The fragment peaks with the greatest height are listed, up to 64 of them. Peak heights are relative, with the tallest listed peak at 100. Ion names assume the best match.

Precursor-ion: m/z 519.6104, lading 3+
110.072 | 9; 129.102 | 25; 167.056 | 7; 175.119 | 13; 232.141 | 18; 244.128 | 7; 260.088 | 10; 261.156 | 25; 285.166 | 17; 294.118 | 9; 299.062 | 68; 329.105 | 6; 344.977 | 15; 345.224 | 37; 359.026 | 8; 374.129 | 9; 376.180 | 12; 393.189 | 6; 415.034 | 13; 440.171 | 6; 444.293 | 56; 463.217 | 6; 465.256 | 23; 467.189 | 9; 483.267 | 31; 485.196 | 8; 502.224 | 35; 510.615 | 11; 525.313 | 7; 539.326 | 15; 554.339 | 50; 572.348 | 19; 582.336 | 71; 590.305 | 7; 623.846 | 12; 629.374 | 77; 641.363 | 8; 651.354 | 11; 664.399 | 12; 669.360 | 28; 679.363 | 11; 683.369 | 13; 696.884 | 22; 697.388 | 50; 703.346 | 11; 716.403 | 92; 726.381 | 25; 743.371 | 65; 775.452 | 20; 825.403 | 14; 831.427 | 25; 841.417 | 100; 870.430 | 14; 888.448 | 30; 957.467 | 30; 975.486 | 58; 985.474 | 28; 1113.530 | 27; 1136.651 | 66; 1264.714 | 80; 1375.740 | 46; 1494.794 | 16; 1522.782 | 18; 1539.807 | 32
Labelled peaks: {"175.119": "y1", "232.141": "y2", "244.128": "int(VSG)", "260.088": "int(SGD)", "285.166": "b2", "345.224": "y3", "444.293": "y4", "465.256": "b4-H2O", "483.267": "b4", "554.339": "a5", "572.348": "y5", "582.336": "b5", "629.374": "y6", "651.354": "b6-H2O", "669.360": "b6", "716.403": "y7", "726.381": "b7", "831.427": "y8", "841.417": "b8", "870.430": "y9-H2O", "888.448": "y9", "957.467": "y10-H2O", "975.486": "y10", "985.474": "b10", "1113.530": "b11"}
Candidate peptides:
1. RQPTVSGDSGQVLGR, 99%
Mods: none; Formula: C63H109N23O23; Theoretical neutral mass: 1555.8067 Da; Protein: Clp R domain-containing protein (CHLRE_02g090850v5, A0A2K3E193); Observed mass: 1555.809 Da; Stretches of unproven order: R1-Q2, P3-T4

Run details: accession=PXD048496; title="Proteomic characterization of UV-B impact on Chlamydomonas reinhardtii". The sample was taken from Chlamydomonas reinhardtii. Conditions of this sample: material: cells, membrane-enriched pellet; treatment: UV-B; time: 16 h; medium: High Salt Medium. The protein sample was treated with trypsin for digestion. Instrument | Q Exactive HF.